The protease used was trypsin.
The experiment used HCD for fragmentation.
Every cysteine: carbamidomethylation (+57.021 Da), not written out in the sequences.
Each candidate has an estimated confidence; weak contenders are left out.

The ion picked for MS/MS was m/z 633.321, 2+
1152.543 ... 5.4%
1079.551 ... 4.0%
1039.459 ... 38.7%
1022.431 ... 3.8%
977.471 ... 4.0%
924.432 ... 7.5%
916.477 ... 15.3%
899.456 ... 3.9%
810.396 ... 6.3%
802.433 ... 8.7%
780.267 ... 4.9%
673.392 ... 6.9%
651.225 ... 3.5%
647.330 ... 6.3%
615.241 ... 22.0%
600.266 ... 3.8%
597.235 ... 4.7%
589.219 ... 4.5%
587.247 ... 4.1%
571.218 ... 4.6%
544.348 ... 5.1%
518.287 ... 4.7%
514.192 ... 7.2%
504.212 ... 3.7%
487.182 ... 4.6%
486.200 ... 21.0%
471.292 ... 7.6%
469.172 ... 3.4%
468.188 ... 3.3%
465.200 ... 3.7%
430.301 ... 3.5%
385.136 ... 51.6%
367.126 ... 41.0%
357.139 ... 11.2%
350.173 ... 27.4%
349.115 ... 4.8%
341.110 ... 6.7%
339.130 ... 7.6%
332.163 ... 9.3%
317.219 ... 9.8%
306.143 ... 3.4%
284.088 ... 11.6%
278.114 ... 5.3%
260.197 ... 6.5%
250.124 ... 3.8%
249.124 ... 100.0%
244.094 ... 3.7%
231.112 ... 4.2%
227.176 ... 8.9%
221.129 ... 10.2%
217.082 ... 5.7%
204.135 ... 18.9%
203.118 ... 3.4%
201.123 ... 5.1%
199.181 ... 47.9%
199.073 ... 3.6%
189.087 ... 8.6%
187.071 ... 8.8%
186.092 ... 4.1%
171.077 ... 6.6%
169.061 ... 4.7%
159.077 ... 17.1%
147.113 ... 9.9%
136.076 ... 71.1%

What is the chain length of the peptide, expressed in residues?
Peptide length = 10 residues.

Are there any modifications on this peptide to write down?
No modification to report.

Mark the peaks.
147.113: y1 +K, 260.197: y2 +I, 518.287: y4 +EE, 647.330: y5 +E, 810.396: y6 +Y, 924.432: y7 +N, 1039.459: y8 +D, 1152.543: y9 +I, 227.176: b2 +LI, 1022.431: y8-NH3, 199.181: a2, 136.076: imm(Y)

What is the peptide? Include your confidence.
1. LIDNYEEEIK: 99%
Probably co-isolated: DAYNEENLLGK/2 at m/z 633.31, with 187.071: b2, 204.135: y2, 317.219: y3, 430.301: y4, 544.348: y5, 673.392: y6, 802.433: y7, 916.477: y8